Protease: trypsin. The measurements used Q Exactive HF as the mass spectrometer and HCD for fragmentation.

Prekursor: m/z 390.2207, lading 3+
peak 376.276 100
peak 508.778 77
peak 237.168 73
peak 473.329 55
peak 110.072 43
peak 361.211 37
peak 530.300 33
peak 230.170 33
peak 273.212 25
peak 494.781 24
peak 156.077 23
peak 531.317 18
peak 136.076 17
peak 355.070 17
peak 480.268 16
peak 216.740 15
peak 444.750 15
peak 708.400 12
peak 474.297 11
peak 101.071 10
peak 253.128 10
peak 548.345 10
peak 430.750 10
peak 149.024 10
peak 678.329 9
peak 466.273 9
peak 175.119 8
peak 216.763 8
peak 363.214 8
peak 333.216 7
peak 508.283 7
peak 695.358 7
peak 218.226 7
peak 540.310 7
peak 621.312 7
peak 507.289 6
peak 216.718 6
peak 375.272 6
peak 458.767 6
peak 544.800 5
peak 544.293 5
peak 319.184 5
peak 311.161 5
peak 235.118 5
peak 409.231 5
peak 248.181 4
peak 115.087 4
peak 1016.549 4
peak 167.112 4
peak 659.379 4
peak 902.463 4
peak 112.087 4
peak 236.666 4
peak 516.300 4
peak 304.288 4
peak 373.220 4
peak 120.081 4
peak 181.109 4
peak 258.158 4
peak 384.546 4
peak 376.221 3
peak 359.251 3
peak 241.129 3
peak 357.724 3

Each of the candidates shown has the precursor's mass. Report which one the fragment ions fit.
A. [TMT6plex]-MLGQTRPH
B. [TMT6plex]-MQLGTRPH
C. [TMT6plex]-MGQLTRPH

(A)
b and y ions matched in the spectrum: 10 for A, 7 for B and 8 for C.

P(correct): 0.99
Peak labels: 110.072 imm. H | 361.211 b1 | 230.170 whole tag | 156.077 y1 | 531.317 b3 | 474.297 b2 | 101.071 imm. Q | 253.128 y2 | 678.329 y6-NH3 | 333.216 a1 | 695.358 y6 | 621.312 y5-NH3 | 507.289 b7++ | 458.767 b6++ | 311.161 y5-NH3++ | 235.118 y2-H2O | 409.231 y3 | 659.379 b4 | 112.087 imm. R-NH3 | 384.546 precursor-NH3+++